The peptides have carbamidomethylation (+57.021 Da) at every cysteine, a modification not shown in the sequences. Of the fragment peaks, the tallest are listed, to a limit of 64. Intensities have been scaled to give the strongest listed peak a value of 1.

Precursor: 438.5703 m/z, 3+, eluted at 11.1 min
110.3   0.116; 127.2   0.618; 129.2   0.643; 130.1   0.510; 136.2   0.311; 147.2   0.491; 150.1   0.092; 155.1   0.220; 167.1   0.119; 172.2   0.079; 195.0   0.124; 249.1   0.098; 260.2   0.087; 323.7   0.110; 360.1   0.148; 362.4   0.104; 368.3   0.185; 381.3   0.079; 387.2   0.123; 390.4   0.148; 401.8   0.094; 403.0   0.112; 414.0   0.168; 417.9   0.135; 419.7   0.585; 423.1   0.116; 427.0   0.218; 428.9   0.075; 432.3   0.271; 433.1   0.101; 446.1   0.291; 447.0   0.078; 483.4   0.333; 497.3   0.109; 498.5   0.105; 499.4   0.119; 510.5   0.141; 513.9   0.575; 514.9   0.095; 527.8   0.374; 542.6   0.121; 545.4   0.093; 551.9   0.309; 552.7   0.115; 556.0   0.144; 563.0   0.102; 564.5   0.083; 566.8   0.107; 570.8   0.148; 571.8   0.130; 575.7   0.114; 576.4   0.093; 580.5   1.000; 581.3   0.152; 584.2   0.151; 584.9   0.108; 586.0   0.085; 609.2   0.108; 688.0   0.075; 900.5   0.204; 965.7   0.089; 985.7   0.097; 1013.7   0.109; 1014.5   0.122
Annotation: 147.2 y1 +K; 260.2 y2 +L; 965.7 y8; 483.4 y8^2; 551.9 y9^2 +H; 580.5 y10^2 +G; 419.7 y11^3 +P; 155.1 b2 +GP; 527.8 b10^2; 584.2 b11^2 +L; 129.2 y1-H2O; 127.2 a2; 136.2 imm(Y)
Peptide: GPGHTVRGEYLK (99%)
Modifications: none
Share of listed intensity explained: 42%
Backbone bonds with an ion: 6 of 11
Protein match: Ketol-acid reductoisomerase (NADP(+)) (ilvC, A9VZF3)
Protein positions: 132-143
Species: Methylorubrum extorquens
Observed mass: 1312.689 Da
Order not fixed by the main ion series: T5-Y10

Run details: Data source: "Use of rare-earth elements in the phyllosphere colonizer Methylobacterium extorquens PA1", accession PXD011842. The specimen is from Methylorubrum extorquens PA1. Sample details: strain: PA1; material: bacterial cells. Digestion of the proteins employed trypsin. MS2 spectra: HCD, acquired on Orbitrap Fusion. Fragments were measured at unit resolution, so match them within 0.5 m/z.